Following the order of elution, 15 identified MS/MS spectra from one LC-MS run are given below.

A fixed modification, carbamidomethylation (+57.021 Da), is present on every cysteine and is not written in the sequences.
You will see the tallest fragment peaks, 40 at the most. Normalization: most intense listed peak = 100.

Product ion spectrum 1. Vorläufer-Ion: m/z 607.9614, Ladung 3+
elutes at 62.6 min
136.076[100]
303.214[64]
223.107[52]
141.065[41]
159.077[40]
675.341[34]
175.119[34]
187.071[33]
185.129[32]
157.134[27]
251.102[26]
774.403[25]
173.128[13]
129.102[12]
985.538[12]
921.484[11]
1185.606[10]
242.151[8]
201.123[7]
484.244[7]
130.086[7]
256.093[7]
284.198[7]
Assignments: 175.119 y1 +R, 303.214 y2 +K, 675.341 y6, 774.403 y7 +V, 921.484 y8 +F, 187.071 b2 +GE, 256.093 b3-H2O, 159.077 a2, 173.128 int(VT-CO), 201.123 int(VT), 223.107 int(SY-CO), 251.102 int(SY), 136.076 Y immonium
ID: GESYVTTYFVGEADKR
Match confidence: 0.90
Modified residues: none; Molecular formula: C81H120N20O28; Observed mass: 1820.862 Da

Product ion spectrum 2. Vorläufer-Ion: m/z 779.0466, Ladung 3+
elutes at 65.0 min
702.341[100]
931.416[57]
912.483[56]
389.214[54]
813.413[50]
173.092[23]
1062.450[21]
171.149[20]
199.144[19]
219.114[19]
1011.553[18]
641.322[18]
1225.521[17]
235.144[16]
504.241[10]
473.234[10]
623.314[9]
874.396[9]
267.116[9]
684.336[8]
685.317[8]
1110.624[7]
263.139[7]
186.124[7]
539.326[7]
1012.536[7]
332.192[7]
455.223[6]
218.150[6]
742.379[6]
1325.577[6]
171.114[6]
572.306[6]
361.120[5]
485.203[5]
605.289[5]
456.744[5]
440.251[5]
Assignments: 218.150 y2 +AK, 332.192 y3 +N, 389.214 y4 +G, 504.241 y5 +D, 605.289 y6 +T, 702.341 y7 +P, 874.396 y9 +GD, 931.416 y10 +G, 1062.450 y11 +M, 1225.521 y12 +Y, 173.092 b2 +TA, 473.234 b5 +GKD, 641.322 b7 +PA, 742.379 b8 +T, 813.413 b9 +A, 912.483 b10 +V, 456.744 b10 2+, 1011.553 b11 +V, 1110.624 b12 +V, 684.336 y7-H2O, 685.317 y7-NH3, 455.223 b5-H2O, 623.314 b7-H2O, 171.114 int(AV), 171.149 int(VV-CO), 186.124 int(GK), 199.144 int(VV), 235.144 int(VY-CO), 263.139 int(VY), 361.120 int(MGGD), 440.251 int(PATAV), 485.203 int(PTDGN)
ID: TAGKDPATAVVVYMGGDPTDGNAK
Match confidence: 0.99
Modified residues: none; Molecular formula: C99H159N27O36S; Observed mass: 2334.118 Da

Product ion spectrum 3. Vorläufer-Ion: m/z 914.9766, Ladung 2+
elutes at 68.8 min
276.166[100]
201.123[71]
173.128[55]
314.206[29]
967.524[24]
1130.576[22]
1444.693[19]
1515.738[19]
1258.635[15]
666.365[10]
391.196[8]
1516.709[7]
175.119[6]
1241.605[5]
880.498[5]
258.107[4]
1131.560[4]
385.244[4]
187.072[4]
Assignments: 175.119 y1 +R, 276.166 y2 +T, 391.196 y3 +D, 666.365 y5 +FK, 880.498 y7 +TI, 967.524 y8 +S, 1130.576 y9 +Y, 1258.635 y10 +Q, 1444.693 y12 +GE, 1515.738 y13 +A, 201.123 b2 +SI, 314.206 b3 +I, 385.244 b4 +A, 1241.605 y10-NH3, 173.128 a2, 187.072 int(GE), 258.107 int(EQ)
ID: SIIAGEQYSTIFKDTR
Match confidence: 0.99
Modified residues: none; Molecular formula: C81H129N21O27; Observed mass: 1827.939 Da

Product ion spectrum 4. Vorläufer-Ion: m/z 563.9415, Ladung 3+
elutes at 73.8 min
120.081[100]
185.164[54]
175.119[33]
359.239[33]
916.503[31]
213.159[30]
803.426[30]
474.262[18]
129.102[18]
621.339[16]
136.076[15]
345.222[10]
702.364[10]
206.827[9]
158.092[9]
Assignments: 175.119 y1 +R, 359.239 y3 +LA, 474.262 y4 +D, 621.339 y5 +F, 158.092 y1-NH3, 120.081 F immonium, 136.076 Y immonium
ID: GKVYFDTEEFDLAR
Match confidence: 0.90
Modified residues: none; Molecular formula: C77H112N18O25; Observed mass: 1688.803 Da

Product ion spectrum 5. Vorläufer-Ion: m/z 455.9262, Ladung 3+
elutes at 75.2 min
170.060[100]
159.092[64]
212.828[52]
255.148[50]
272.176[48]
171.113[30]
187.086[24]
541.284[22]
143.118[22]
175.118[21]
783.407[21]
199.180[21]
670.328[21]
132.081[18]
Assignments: 175.118 y1 +R, 541.284 y4 +THQ, 670.328 y5 +E, 783.407 y6 +L, 272.176 a2, 159.092 W immonium
ID: WIVALLETHQR
Match confidence: 0.90
Modified residues: none; Molecular formula: C63H100N18O16; Observed mass: 1364.757 Da

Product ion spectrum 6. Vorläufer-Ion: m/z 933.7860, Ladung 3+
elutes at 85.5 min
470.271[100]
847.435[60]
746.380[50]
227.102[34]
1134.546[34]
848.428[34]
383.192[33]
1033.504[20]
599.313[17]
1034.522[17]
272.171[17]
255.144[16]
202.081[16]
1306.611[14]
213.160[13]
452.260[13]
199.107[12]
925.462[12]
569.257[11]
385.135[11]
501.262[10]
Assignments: 272.171 y2 +PR, 470.271 y4 +PT, 599.313 y5 +E, 746.380 y6 +F, 847.435 y7 +T, 1033.504 y8 +W, 1134.546 y9 +T, 213.160 b2 +VI, 501.262 b5 +SNS, 925.462 b9, 255.144 y2-NH3, 452.260 y4-H2O, 199.107 int(PT), 202.081 int(SN), 227.102 int(PE), 383.192 int(SPTP), 569.257 int(PAVDGE)
ID: VISNSPTPEPAVDGETATWTFEPTPR
Match confidence: 0.90
Modified residues: none; Molecular formula: C124H187N31O43; Observed mass: 2798.336 Da

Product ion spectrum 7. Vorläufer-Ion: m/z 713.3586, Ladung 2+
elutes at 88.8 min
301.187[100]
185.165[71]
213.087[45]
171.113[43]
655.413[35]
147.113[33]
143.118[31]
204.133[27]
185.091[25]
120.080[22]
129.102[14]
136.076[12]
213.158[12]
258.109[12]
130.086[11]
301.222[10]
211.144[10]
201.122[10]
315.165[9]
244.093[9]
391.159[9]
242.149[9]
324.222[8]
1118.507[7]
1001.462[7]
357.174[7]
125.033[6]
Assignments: 147.113 y1 +K, 204.133 y2 +G, 301.187 y3 +P, 1001.462 y8, 213.158 b2 +VL, 129.102 y1-H2O, 130.086 y1-NH3, 185.165 a2, 185.091 int(PD-CO), 211.144 int(LP), 213.087 int(PD), 244.093 int(NE), 391.159 int(FNE), 120.080 F immonium, 136.076 Y immonium
ID: VLPDFNEFYPGK
Match confidence: 0.90
Modified residues: none; Molecular formula: C69H96N14O19; Observed mass: 1424.703 Da

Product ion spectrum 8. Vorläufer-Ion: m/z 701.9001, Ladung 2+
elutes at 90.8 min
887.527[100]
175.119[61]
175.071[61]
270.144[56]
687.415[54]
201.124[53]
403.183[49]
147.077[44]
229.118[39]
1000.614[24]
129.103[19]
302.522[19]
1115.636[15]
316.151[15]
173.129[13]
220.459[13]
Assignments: 175.119 y1 +R, 687.415 y6, 887.527 y8 +SL, 1000.614 y9 +I, 1115.636 y10 +D, 175.071 b2 +SS, 403.183 b4 +LD, 270.144 b3-H2O, 147.077 a2, 173.129 int(SL-CO), 201.124 int(SL), 229.118 int(LD), 316.151 int(SLD)
ID: SSLDISLAQTVLR
Match confidence: 0.99
Modified residues: none; Molecular formula: C60H107N17O21; Observed mass: 1401.786 Da

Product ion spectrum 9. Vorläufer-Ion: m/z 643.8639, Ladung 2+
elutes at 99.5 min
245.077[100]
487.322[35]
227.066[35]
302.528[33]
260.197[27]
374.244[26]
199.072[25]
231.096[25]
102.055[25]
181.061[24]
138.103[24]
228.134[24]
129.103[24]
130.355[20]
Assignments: 260.197 y2 +IK, 374.244 y3 +N, 487.322 y4 +L, 245.077 b2 +ED, 129.103 y1-H2O, 227.066 b2-H2O, 102.055 a1, 228.134 int(LN), 231.096 int(TE)
ID: EDVTEIILNIK
Match confidence: 0.90
Modified residues: none; Molecular formula: C57H99N13O20; Observed mass: 1285.713 Da

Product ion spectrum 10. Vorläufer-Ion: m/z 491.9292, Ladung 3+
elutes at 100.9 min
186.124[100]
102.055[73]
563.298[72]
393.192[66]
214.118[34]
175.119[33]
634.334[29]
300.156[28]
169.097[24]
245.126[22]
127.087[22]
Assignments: 175.119 y1 +R, 393.192 y3 +MS, 563.298 y5 +GL, 634.334 y6 +A, 214.118 b2 +NV, 245.126 y2-NH3, 186.124 a2, 300.156 int(ADL), 102.055 E immonium
ID: NVADLVVEAGLMSR
Match confidence: 0.90
Modified residues: none; Molecular formula: C62H108N18O21S; Observed mass: 1472.766 Da

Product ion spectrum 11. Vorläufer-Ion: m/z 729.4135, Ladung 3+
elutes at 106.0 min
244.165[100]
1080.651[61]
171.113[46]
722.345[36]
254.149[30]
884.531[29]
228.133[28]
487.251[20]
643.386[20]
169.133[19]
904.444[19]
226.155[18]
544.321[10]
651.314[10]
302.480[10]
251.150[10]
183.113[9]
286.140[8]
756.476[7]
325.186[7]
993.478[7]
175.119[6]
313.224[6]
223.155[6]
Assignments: 175.119 y1 +R, 544.321 y5, 643.386 y6 +V, 756.476 y7 +L, 884.531 y9 +GA, 1080.651 y11 +PV, 251.150 b2 +HL, 651.314 b6, 722.345 b7 +A, 904.444 b9-H2O, 223.155 a2, 228.133 int(VGA), 254.149 int(PVG), 325.186 int(PVGA)
ID: HLVDDAALSALPVGALVVNVGR
Match confidence: 0.90
Modified residues: none; Molecular formula: C97H164N28O29; Observed mass: 2185.219 Da

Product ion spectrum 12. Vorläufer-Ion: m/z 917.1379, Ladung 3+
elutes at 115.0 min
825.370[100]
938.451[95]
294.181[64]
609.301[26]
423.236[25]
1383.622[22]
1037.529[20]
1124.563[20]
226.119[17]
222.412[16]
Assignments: 423.236 y3 +TFR, 609.301 y5 +AD, 825.370 y7 +SE, 938.451 y8 +I, 1037.529 y9 +V, 1124.563 y10 +S, 226.119 b3 +GAP
ID: GAPLTLSVAASEGVIDGSSVISEADTFR
Match confidence: 0.90
Modified residues: none; Molecular formula: C118H193N31O44; Observed mass: 2748.392 Da

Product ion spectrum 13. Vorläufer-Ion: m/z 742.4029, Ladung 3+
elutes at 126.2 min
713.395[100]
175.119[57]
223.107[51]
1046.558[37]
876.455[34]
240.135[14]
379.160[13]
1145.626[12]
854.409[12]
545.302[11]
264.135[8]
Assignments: 175.119 y1 +R, 545.302 y5, 713.395 y7 +PA, 876.455 y8 +Y, 1046.558 y10 +GL, 1145.626 y11 +V, 379.160 b3 +SYQ, 854.409 b7, 223.107 a2, 240.135 int(PAA)
ID: SYQIAQYLIVGLYPAALADR
Match confidence: 0.90
Modified residues: none; Molecular formula: C104H161N25O29; Observed mass: 2224.187 Da

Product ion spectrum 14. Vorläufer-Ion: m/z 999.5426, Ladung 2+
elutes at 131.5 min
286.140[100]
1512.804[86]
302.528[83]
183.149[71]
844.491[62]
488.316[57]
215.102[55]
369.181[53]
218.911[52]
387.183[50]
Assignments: 488.316 y4, 844.491 y8, 1512.804 y14, 215.102 b2 +VD, 286.140 b3 +A, 387.183 int(DAVT)
ID: VDAVTPIEETVGALDTLVR
Match confidence: 0.90
Modified residues: none; Molecular formula: C87H148N22O31; Observed mass: 1997.071 Da

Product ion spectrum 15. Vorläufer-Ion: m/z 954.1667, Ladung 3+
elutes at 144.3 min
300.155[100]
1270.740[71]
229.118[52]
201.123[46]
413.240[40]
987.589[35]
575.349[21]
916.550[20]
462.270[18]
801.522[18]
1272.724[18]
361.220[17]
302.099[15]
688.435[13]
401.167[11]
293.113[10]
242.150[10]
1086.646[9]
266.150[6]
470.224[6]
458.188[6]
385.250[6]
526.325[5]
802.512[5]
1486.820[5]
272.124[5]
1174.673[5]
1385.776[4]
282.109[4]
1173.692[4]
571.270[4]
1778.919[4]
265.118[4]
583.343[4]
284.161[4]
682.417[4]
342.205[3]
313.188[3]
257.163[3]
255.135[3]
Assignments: 361.220 y3 +SVR, 462.270 y4 +T, 575.349 y5 +L, 688.435 y6 +L, 801.522 y7 +L, 916.550 y8 +D, 987.589 y9 +A, 1086.646 y10 +V, 1173.692 y11 +S, 1270.740 y12 +P, 1385.776 y13 +D, 1486.820 y14 +T, 1778.919 y16 +YE, 229.118 b2 +DI, 300.155 b3 +A, 413.240 b4 +L, 526.325 b5 +I, 583.343 b6 +G, 682.417 b7 +V, 257.163 y2-NH3, 201.123 a2, 265.118 int(YE-CO), 266.150 int(PSV-H2O), 272.124 int(GVD), 284.161 int(PSV), 293.113 int(YE), 302.099 int(DAD), 342.205 int(DLL), 401.167 int(VDAD), 470.224 int(PSVAD)
ID: DIALIGVDADVYETDPSVADLLLTSVR
Match confidence: 0.99
Modified residues: none; Molecular formula: C126H206N30O45; Observed mass: 2859.478 Da

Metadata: The analysed material came from Microbacterium sp. LEw-1055. Experimental condition: strain: Viu22. The digesting enzyme was trypsin. Instrument for these spectra: Q Exactive HF.